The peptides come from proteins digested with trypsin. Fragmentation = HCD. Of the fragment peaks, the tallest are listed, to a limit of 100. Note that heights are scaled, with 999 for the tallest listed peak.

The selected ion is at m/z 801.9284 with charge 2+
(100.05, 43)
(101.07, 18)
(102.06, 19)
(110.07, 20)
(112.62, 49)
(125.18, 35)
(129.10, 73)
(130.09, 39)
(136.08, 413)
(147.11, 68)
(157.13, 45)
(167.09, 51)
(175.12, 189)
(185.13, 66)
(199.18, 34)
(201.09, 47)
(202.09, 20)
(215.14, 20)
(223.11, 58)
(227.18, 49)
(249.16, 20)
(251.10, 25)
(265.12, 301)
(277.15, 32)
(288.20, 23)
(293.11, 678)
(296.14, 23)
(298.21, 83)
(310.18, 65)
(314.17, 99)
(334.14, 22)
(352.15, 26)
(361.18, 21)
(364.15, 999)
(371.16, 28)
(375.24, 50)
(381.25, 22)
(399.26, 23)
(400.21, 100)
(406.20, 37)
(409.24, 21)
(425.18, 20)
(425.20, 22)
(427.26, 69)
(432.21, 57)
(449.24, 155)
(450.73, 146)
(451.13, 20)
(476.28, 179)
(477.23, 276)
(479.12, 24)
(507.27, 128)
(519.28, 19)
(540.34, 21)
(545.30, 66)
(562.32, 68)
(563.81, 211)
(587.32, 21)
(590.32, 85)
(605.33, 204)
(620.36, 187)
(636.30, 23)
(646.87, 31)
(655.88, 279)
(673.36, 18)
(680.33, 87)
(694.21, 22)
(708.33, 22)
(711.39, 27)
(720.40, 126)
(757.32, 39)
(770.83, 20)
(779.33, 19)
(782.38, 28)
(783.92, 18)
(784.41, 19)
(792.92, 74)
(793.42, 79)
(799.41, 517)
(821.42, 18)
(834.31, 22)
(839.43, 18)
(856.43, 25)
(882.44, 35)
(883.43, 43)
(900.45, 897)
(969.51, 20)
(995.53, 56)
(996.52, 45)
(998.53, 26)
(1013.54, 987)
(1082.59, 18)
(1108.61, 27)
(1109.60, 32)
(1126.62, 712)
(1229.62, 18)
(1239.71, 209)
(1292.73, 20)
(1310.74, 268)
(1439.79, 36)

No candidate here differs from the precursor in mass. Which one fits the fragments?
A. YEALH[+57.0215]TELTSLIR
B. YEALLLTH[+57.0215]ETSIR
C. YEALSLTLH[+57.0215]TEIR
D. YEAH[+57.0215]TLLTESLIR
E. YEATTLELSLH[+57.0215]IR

Which one? B, YEALLLTH[+57.0215]ETSIR. Number of matched b and y ions: 13 for A, 24 for B, 13 for C, 10 for D and 10 for E.

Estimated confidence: high, 90%
Peak identities:
* 102.06 = E immonium
* 110.07 = H immonium
* 136.08 = Y immonium
* 157.13 = internal AL-CO
* 175.12 = y1
* 185.13 = internal AL
* 199.18 = internal LL-CO
* 201.09 = internal EA
* 215.14 = internal LT
* 227.18 = internal LL
* 265.12 = a2
* 288.20 = y2
* 293.11 = b2
* 296.14 = internal TH[+57.0215]
* 298.21 = internal ALL
* 314.17 = internal EAL
* 364.15 = b3
* 375.24 = y3
* 400.21 = y6++
* 425.18 = internal TH[+57.0215]E
* 427.26 = internal EALL
* 449.24 = a4
* 450.73 = y7++
* 476.28 = y4
* 477.23 = b4
* 507.27 = y8++
* 562.32 = a5
* 563.81 = y9++
* 587.32 = y5-H2O
* 590.32 = b5
* 605.33 = y5
* 620.36 = y10++
* 646.87 = y11-H2O++
* 655.88 = y11++
* 711.39 = y12-H2O++
* 720.40 = y12++
* 782.38 = y6-NH3
* 792.92 = prec-H2O++
* 793.42 = prec-H2O++ iso1
* 799.41 = y6
* 882.44 = y7-H2O
* 883.43 = y7-NH3
* 900.45 = y7
* 995.53 = y8-H2O
* 996.52 = y8-NH3
* 998.53 = b8
* 1013.54 = y8
* 1108.61 = y9-H2O
* 1109.60 = y9-NH3
* 1126.62 = y9
* 1239.71 = y10
* 1292.73 = y11-H2O
* 1310.74 = y11
* 1439.79 = y12